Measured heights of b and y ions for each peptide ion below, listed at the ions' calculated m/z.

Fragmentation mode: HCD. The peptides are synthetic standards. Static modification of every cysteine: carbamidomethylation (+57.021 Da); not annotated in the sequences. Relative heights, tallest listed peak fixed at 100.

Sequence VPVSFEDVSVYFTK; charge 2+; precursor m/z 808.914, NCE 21
147.113; 8 = y1
197.128; 27 = b2
248.160; 14 = y2
296.197; 22 = b3
383.229; 17 = b4
395.229; 11 = y3
530.297; 13 = b5
558.292; 10 = y4
659.340; 8 = b6
710.853; 9 = y12++
744.393; 8 = y6
759.380; 100 = y13++
774.367; 10 = b7
843.461; 9 = y7
873.435; 5 = b8
958.488; 9 = y8
1059.536; 5 = b10
1087.531; 21 = y9
1222.599; 8 = b11
1234.599; 21 = y10
1321.631; 29 = y11
1369.667; 6 = b12
1420.699; 13 = y12
1517.752; 3 = y13

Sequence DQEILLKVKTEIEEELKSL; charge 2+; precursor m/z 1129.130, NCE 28
244.093; 7 = b2
347.229; 27 = y3
373.135; 22 = b3
460.313; 14 = y4
486.219; 30 = b4
589.356; 4 = y5
599.304; 24 = b5
712.388; 20 = b6
718.398; 8 = y6
834.956; 4 = b14++
840.483; 2 = b7
847.441; 6 = y7
886.524; 6 = y15++
899.478; 24 = b15++
939.551; 18 = b8
943.066; 7 = y16++
956.020; 31 = b16++
960.525; 4 = y8
1007.588; 4 = y17++
1020.067; 100 = b17++
1063.583; 58 = b18++
1067.646; 7 = b9
1071.617; 22 = y18++
1089.567; 5 = y9
1168.694; 3 = b10
1190.615; 6 = y10
1297.736; 2 = b11
1318.710; 7 = y11
1417.778; 5 = y12

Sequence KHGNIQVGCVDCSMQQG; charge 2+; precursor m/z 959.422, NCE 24
204.098; 12 = y2
266.161; 16 = b2
332.156; 18 = y3
463.197; 8 = y4
550.310; 20 = b5
678.368; 22 = b6
710.260; 13 = y6
728.327; 12 = b13++
777.437; 44 = b7
793.847; 18 = b14++
825.287; 7 = y7
834.458; 10 = b8
857.877; 100 = b15++
921.906; 97 = b16++
924.355; 7 = y8
994.489; 7 = b9
1093.557; 14 = b10
1141.407; 18 = y10
1208.584; 18 = b11
1240.475; 7 = y11
1586.687; 7 = b14

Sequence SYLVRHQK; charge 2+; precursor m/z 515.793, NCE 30
147.113; 23 = y1
251.103; 78 = b2
275.171; 17 = y2
334.204; 6 = y5++
364.187; 26 = b3
378.711; 5 = b6++
390.746; 58 = y6++
412.230; 16 = y3
442.741; 39 = b7++
463.255; 5 = b4
472.277; 29 = y7++
568.331; 37 = y4
619.356; 30 = b5
667.400; 68 = y5
756.415; 56 = b6
780.484; 100 = y6
884.474; 22 = b7
943.547; 3 = y7

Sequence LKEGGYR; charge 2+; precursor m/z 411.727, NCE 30
175.119; 7 = y1
242.186; 8 = b2
355.185; 32 = y6++
371.229; 5 = b3
452.225; 29 = y4
581.268; 100 = y5
709.363; 14 = y6

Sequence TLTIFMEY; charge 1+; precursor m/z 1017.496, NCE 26
215.139; 30 = b2
311.124; 46 = y2
316.187; 100 = b3
429.271; 70 = b4
442.164; 38 = y3
576.339; 68 = b5
589.233; 71 = y4
702.317; 22 = y5
707.380; 58 = b6
803.364; 14 = y6
836.422; 41 = b7

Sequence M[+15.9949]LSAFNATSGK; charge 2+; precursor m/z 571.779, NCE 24
204.134; 3 = y2
261.127; 51 = b2
291.166; 8 = y3
348.159; 12 = b3
392.214; 6 = y4
419.196; 3 = b4
463.251; 5 = y5
566.264; 2 = b5
577.294; 13 = y6
724.362; 22 = y7
751.344; 2 = b7
795.400; 28 = y8
852.392; 1 = b8
882.432; 100 = y9
995.516; 7 = y10

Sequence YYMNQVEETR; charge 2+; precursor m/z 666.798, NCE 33
175.119; 8 = y1
276.167; 22 = y2
327.134; 57 = b2
381.193; 1 = y6++
405.209; 13 = y3
438.215; 2 = y7++
458.174; 4 = b3
503.735; 3 = y8++
534.252; 39 = y4
572.217; 3 = b4
585.266; 2 = y9++
633.320; 44 = y5
700.276; 3 = b5
761.379; 26 = y6
875.422; 72 = y7
1006.462; 100 = y8
1169.526; 13 = y9

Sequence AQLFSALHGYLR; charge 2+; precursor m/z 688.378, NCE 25
175.119; 11 = y1
200.103; 100 = b2
288.203; 8 = y2
313.187; 61 = b3
415.238; 3 = y7++
451.266; 7 = y3
458.754; 12 = y8++
460.255; 11 = b4
508.288; 44 = y4
532.288; 43 = y9++
547.287; 4 = b5
588.830; 93 = y10++
618.325; 9 = b6
645.347; 63 = y5
652.859; 19 = y11++
731.409; 10 = b7
758.431; 40 = y6
829.468; 38 = y7
868.468; 21 = b8
916.500; 93 = y8
925.489; 5 = b9
1063.568; 93 = y9
1088.552; 6 = b10
1176.652; 72 = y10
1201.636; 8 = b11

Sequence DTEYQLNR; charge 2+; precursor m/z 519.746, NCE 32
175.119; 38 = y1
217.082; 32 = b2
289.162; 26 = y2
346.124; 15 = b3
347.188; 4 = y5++
402.246; 45 = y3
462.233; 4 = y7++
530.305; 62 = y4
693.368; 100 = y5
822.410; 68 = y6

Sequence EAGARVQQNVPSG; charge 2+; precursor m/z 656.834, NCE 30
163.071; 3 = y2
260.124; 100 = y3
359.193; 3 = y4
420.720; 3 = b8++
477.741; 12 = b9++
485.247; 2 = b5
527.275; 9 = b10++
584.315; 1 = b6
712.374; 4 = b7
840.432; 5 = b8
954.475; 15 = b9
1053.544; 66 = b10

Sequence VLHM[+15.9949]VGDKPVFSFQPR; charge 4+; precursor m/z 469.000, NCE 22
136.589; 6 = y2++
175.119; 6 = y1
200.619; 3 = y3++
213.160; 5 = b2
272.172; 100 = y2
274.153; 20 = y4++
317.669; 13 = y5++
327.176; 3 = b6++
350.219; 6 = b3
364.867; 3 = b10+++
384.689; 1 = b7++
391.203; 4 = y6++
400.230; 75 = y3
413.890; 8 = b11+++
442.901; 14 = b12+++
448.737; 3 = b8++
489.264; 1 = y8++
491.923; 5 = b13+++
497.254; 9 = b4
534.610; 4 = b14+++
546.797; 70 = b10++
547.299; 83 = y4
554.280; 29 = y14+++
591.975; 64 = y15+++
596.323; 9 = b5
620.331; 59 = b11++
634.331; 51 = y5
639.336; 14 = y11++
653.344; 2 = b6
663.847; 100 = b12++
688.870; 3 = y12++
737.382; 26 = b13++
762.387; 5 = y13++
768.371; 7 = b7
781.399; 5 = y6
801.411; 3 = b14++
896.466; 3 = b8
977.520; 1 = y8